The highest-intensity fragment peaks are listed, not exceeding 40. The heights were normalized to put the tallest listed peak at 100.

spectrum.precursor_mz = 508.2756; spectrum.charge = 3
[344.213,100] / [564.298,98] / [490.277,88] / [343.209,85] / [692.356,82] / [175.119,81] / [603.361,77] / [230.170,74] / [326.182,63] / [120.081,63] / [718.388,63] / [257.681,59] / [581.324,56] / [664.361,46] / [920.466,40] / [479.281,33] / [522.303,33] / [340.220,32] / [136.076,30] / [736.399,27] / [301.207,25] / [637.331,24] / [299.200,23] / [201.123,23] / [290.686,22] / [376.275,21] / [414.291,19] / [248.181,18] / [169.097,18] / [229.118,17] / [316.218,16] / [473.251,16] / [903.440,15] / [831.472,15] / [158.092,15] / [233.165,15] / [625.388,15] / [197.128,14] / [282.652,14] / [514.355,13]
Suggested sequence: [TMT6plex]-NYGQLDIFPAR (high, 90%)
Modifications: a TMT 6/10/11-plex tag on the N-terminus
Molecular formula: C67[13C]4H108N17[15N]O19
Bonds covered: 8 of 10
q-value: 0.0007
Neutral mass: 1521.805 Da
Fragment annotation:
[344.213,100] "b_1+" / [564.298,98] "b_3+" / [490.277,88] "y_4+" / [343.209,85] "y_3+" / [692.356,82] "b_4+" / [175.119,81] "y_1+" / [603.361,77] "y_5+" / [230.170,74] "whole tag" / [326.182,63] "y_3-NH3+" / [120.081,63] "Imm-F" / [718.388,63] "y_6+" / [257.681,59] "unknown" / [581.324,56] "unknown" / [664.361,46] "a_4+" / [920.466,40] "b_6+" / [479.281,33] "a_2+" / [522.303,33] "unknown" / [340.220,32] "unknown" / [136.076,30] "Imm-Y" / [736.399,27] "unknown" / [301.207,25] "unknown" / [637.331,24] "unknown" / [299.200,23] "unknown" / [201.123,23] "internal-LD-CO" / [290.686,22] "unknown" / [376.275,21] "unknown" / [414.291,19] "unknown" / [248.181,18] "unknown" / [169.097,18] "internal-PA" / [229.118,17] "internal-LD" / [316.218,16] "a_1+" / [473.251,16] "y_4-NH3+" / [903.440,15] "b_6-NH3+" / [831.472,15] "y_7+" / [158.092,15] "y_1-NH3+" / [233.165,15] "unknown" / [625.388,15] "unknown" / [197.128,14] "unknown" / [282.652,14] "unknown" / [514.355,13] "unknown"

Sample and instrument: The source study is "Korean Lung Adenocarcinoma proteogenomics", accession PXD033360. The sample is from Homo sapiens. Sample details: material: lung tissue; clinical group: never-smoker lung adenocarcinoma without EGFR or ALK alteration; extract: tryptic peptides, high-pH reversed-phase fraction, global proteome; fraction: 1. Proteins were digested with trypsin. Acquisition: HCD on Q Exactive.